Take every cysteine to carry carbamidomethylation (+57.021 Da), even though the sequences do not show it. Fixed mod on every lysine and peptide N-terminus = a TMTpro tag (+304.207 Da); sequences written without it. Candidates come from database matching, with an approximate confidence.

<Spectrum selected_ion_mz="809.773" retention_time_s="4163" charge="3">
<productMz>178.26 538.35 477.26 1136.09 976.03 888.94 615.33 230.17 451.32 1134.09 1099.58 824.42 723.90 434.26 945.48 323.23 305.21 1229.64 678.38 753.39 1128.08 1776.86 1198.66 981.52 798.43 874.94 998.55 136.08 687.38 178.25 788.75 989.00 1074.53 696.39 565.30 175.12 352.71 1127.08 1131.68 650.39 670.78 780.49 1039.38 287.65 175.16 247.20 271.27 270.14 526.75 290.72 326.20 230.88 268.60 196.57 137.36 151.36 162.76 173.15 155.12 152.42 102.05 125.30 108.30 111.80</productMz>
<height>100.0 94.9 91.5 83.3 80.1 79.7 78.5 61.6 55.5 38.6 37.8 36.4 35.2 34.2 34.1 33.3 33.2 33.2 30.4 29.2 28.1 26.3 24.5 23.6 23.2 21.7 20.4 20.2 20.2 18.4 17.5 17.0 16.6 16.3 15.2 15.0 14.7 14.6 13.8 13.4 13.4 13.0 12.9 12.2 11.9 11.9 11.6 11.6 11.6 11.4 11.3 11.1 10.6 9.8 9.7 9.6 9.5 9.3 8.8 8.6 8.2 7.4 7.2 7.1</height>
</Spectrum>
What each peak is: 451.32 y1 | 538.35 y2 | 780.49 y4 | 998.55 y5 | 1198.66 y7 | 976.03 y14^2 | 477.26 b2 | 352.71 b4^2 | 1229.64 b9 | 615.33 b9^2 | 824.42 b12^2 | 1776.86 b13 | 888.94 b13^2 | 945.48 b14^2 | 989.00 b15^2 | 981.52 y5-NH3 | 687.38 b4-NH3 | 102.05 imm E | 305.21 cleaved tag
Sequence: GDARPAEIDSLW(diox)EISK
Match confidence: fairly confident, 90%
Close rivals: -
Modified residues: dioxidation on W12
Theoretical neutral mass: 2426.2938 Da
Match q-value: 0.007
Species: Mus musculus
Residues the ladder does not order: G1-D2, A3-R4, P5-D9, S10-L11

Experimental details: The material is from Mus musculus. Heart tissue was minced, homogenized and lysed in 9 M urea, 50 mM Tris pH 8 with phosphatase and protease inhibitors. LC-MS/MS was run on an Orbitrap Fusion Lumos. Experimental condition: material: heart. Proteins were subjected to digestion with trypsin. Tandem mass spectra were obtained on Orbitrap Fusion Lumos by means of HCD fragmentation.